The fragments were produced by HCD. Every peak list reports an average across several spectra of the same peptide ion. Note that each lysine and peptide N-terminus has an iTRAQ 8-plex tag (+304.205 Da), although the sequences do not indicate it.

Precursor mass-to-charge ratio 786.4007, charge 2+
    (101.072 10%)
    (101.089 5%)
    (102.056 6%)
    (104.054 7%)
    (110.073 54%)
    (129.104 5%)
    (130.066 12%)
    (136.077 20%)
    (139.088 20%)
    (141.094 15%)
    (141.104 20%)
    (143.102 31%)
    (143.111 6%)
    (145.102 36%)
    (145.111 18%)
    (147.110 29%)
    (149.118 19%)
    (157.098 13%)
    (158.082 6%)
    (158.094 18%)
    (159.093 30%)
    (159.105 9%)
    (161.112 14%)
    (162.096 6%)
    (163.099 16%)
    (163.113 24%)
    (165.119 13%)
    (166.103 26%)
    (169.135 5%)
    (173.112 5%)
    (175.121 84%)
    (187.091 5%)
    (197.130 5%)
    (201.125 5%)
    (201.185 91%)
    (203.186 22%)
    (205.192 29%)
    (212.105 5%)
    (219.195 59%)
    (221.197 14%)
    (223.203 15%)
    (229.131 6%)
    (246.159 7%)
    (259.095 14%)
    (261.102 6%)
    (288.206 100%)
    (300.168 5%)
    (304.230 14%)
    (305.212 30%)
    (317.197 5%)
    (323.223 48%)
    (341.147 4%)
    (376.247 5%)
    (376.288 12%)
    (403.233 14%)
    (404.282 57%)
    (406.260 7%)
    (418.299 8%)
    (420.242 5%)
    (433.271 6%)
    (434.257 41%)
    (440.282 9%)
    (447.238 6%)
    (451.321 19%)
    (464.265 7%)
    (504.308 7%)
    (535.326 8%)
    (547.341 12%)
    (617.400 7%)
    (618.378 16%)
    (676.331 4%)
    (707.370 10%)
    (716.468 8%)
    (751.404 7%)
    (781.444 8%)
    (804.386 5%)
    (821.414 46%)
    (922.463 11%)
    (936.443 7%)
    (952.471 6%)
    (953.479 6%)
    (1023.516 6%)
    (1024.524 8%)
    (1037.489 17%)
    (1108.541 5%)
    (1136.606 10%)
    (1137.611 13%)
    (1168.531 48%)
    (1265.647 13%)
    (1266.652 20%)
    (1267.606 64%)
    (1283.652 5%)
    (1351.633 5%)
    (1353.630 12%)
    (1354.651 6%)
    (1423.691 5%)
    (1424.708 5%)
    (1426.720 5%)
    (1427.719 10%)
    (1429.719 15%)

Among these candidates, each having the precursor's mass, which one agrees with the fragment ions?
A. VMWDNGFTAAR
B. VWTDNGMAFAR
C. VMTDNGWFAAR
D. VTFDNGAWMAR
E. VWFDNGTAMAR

C - VMTDNGWFAAR. Matched b and y ion counts: 7 for A, 6 for B, 14 for C, 4 for D and 5 for E.

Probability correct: 99%
Assignments: {"175.121": "y1", "246.159": "y2", "317.197": "y3", "464.265": "y4", "707.370": "y6", "821.414": "y7", "936.443": "y8", "1037.489": "y9", "1168.531": "y10", "404.282": "b1", "535.326": "b2", "751.404": "b4", "922.463": "b6", "1108.541": "b7", "158.094": "y1-NH3", "229.131": "y2-NH3", "300.168": "y3-NH3", "447.238": "y4-NH3", "804.386": "y7-NH3", "376.288": "a1", "104.054": "imm(M)", "159.093": "imm(W)", "305.212": "tag ion"}